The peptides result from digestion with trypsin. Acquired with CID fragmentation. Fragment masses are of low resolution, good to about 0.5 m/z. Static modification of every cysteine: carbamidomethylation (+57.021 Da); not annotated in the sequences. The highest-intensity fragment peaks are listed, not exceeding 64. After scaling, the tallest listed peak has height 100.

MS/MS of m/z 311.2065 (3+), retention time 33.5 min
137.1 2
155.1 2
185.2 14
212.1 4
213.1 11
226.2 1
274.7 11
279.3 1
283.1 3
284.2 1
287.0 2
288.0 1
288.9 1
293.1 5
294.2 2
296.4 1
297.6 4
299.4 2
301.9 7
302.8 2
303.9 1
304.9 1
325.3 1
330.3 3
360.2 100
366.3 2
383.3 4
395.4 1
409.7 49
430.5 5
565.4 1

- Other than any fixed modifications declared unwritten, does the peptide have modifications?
  Yes, a heavy SILAC label on R4 and a heavy SILAC label on K8.

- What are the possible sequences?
  - IVIR(+10)DVAK(+8) (prob. 0.99)

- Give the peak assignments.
  a2 (185.2); b2 (213.1); y6++ (360.2); y7++ (409.7)